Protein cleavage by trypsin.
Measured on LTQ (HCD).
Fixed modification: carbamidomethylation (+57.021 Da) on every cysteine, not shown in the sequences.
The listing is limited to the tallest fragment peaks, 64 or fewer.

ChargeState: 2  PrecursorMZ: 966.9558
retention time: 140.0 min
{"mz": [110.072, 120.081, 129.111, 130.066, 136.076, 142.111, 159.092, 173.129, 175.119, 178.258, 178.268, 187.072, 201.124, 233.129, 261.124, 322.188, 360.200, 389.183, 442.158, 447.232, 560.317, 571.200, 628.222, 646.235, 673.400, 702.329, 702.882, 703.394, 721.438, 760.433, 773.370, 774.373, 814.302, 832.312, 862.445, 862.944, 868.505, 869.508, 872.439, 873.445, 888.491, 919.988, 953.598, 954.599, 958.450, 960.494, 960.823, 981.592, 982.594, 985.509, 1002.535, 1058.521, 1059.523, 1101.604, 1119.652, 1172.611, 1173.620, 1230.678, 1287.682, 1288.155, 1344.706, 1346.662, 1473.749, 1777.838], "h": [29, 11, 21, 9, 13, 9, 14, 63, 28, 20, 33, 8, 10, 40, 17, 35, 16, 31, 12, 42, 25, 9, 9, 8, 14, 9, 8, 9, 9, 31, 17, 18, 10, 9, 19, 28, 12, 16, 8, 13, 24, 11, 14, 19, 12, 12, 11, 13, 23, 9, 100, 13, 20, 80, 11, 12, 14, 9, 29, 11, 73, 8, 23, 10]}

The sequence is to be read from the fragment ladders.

Precursor neutral mass is 1931.897 Da (m/z 966.9558, charge state 2+).

Series: y; read from: C-terminus; start: water plus a proton (19.018):
y1 175.119: +156.101 = R
y3 360.200: +185.081 = a gap that could be A + N, or G + Q
y4 447.232: +87.032 = S
y5 560.317: +113.085 = L/I
y6 673.400: +113.083 = L/I
y7 760.433: +87.033 = S
y8 888.491: +128.058 = Q
y9 1002.535: +114.044 = N
y10 1101.604: +99.069 = V
y11 1287.682: +186.078 = W
y12 1344.706: +57.024 = G
y13 1473.749: +129.043 = E
Mass difference, last y ion to MH+: 459.16 = unidentified residues

b series, read from the N-terminus, beginning at a proton (1.007):
b? 187.072: +186.065 = a gap that could be W, or A + D, or E + G
b? 646.235: +459.163 = unidentified residues
b? 832.312: +186.077 = W

Across the two ladders, b 187.072 to the complement of y 1473.749: 273.09 = unidentified residues

These singly charged ions give only part of the sequence: [186.065 Da][273.09 Da]EGWVNQSLLS[185.081 Da]R. Leu and Ile weigh the same, so both are written L.

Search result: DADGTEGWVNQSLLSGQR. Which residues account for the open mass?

186.065 = DA (calculated 186.064)
273.09 = DGT (calculated 273.096)
185.081 = GQ (calculated 185.080)
The peptide's calculated mass is 1931.897 Da.

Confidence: 99%
Explained peaks: 159.09 immonium W, 173.13 SL-CO internal, 175.12 y1, 187.07 b2, 201.12 SL internal, 360.20 y3, 442.16 b5-H2O, 447.23 y4, 560.32 y5, 571.20 b6-H2O, 628.22 b7-H2O, 646.24 b7, 673.40 y6, 760.43 y7, 814.30 b8-H2O, 832.31 b8, 888.49 y8, 958.45 prec-NH3(2+), 985.51 y9-NH3, 1002.54 y9, 1101.60 y10, 1287.68 y11, 1344.71 y12, 1473.75 y13